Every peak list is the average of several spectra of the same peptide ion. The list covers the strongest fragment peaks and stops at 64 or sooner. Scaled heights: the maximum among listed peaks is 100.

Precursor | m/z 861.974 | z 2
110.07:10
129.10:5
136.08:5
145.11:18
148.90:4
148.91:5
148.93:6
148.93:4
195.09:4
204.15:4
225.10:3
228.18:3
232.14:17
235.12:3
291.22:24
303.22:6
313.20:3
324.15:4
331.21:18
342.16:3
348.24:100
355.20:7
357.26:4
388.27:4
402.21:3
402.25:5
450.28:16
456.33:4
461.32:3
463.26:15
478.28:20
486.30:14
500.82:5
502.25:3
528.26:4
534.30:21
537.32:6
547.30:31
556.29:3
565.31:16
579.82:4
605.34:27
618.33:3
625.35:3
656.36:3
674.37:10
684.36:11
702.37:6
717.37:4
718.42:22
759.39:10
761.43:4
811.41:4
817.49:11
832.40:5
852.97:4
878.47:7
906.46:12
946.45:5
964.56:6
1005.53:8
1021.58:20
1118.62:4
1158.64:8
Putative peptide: (+144.10)-SVFSHGFVLAADGK(+144.10)
ID confidence: high
Modified residues: an iTRAQ 4-plex tag on the N-terminus and an iTRAQ 4-plex tag on K14
Calculated monoisotopic mass: 1721.9344 Da
Bond coverage: 13 of 13
Order not fixed by the main ion series: none
Peak labels: 291.22 -> y1, 348.24 -> y2, 463.26 -> y3, 534.30 -> y4, 605.34 -> y5, 718.42 -> y6, 817.49 -> y7, 964.56 -> y8, 1021.58 -> y9, 1158.64 -> y10, 579.82 -> y10(2+), 232.14 -> b1, 331.21 -> b2, 478.28 -> b3, 565.31 -> b4, 702.37 -> b5, 759.39 -> b6, 906.46 -> b7, 1005.53 -> b8, 1118.62 -> b9, 313.20 -> b2-H2O, 547.30 -> b4-H2O, 684.36 -> b5-H2O, 204.15 -> a1, 303.22 -> a2, 450.28 -> a3, 537.32 -> a4, 674.37 -> a5, 878.47 -> a7, 852.97 -> p-H2O(2+), 195.09 -> internal-HG, 225.10 -> internal-SH, 342.16 -> internal-HGF, 110.07 -> imm H, 145.11 -> tag ion

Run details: Biological source: Plasmodium falciparum. Fragmentation mode: HCD.